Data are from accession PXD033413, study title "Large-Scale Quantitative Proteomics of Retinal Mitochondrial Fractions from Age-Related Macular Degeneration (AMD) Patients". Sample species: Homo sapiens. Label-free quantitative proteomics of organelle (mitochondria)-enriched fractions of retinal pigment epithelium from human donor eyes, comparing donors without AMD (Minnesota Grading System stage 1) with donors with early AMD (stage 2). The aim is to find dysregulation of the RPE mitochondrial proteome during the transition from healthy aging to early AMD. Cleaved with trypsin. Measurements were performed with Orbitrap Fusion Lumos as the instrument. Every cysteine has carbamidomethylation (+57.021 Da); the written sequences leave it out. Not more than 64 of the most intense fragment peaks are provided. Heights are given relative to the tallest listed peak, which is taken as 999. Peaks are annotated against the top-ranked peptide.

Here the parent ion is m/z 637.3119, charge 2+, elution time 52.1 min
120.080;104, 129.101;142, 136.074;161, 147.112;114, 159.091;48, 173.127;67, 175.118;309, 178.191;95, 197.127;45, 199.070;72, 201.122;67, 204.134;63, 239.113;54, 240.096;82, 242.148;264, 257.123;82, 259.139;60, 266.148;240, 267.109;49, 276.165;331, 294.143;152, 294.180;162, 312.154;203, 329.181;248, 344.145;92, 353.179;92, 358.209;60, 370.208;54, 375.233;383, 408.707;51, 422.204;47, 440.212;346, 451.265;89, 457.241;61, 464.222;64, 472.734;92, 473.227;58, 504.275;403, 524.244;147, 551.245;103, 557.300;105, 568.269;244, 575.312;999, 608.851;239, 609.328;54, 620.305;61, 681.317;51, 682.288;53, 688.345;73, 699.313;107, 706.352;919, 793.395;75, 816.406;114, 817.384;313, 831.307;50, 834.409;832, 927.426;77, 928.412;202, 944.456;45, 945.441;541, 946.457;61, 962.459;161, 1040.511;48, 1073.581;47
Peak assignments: 173.127 (SL-CO internal) | 175.118 (y1) | 199.070 (b2) | 201.122 (SL internal) | 242.148 (LQ internal) | 257.123 (QQ internal) | 259.139 (y2-NH3) | 276.165 (y2) | 294.143 (b3-H2O) | 312.154 (b3) | 329.181 (SLQ internal) | 358.209 (y3-NH3) | 370.208 (LQQ internal) | 375.233 (y3) | 408.707 (y7-H2O^2) | 422.204 (b4-H2O) | 440.212 (b4) | 457.241 (SLQQ internal) | 472.734 (y8-H2O^2) | 473.227 (y8-NH3^2) | 504.275 (y4) | 551.245 (b5-NH3) | 557.300 (y5-H2O) | 568.269 (b5) | 575.312 (y5) | 682.288 (b6-NH3) | 688.345 (y6-H2O) | 699.313 (b6) | 706.352 (y6) | 816.406 (y7-H2O) | 817.384 (y7-NH3) | 834.409 (y7) | 944.456 (y8-H2O) | 945.441 (y8-NH3) | 962.459 (y8)
Matches:
1. (pyro)-ESLQQMAEVTR | 0.75
2. none of these | 0.25